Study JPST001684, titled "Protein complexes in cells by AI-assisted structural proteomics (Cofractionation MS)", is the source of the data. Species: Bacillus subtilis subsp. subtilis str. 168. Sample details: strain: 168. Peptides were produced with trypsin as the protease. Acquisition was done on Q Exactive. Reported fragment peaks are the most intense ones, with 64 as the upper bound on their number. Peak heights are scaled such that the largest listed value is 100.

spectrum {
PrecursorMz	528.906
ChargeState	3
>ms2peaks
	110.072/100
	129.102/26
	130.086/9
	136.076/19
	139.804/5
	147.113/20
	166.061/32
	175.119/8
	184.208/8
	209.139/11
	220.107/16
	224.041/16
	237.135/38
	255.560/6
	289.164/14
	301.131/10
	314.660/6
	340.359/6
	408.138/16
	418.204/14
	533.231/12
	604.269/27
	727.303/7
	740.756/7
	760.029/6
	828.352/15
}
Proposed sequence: VHYEDISHADENR
Probability correct: 99%
Not ruled out: n/a
Monoisotopic mass: 1583.6964 Da
Matched intensity: 62%
From protein: Surfactin synthase subunit 2 (srfAB, Q04747)
Location: 87-99
Protein's organism: Bacillus subtilis
Assigned peaks: H immonium (110.072) | Y immonium (136.076) | y1 (175.119) | a2 (209.139) | b2 (237.135) | y2 (289.164) | internal-HY (301.131) | internal-YED (408.138) | y3 (418.204) | y4 (533.231) | y5 (604.269) | y7 (828.352)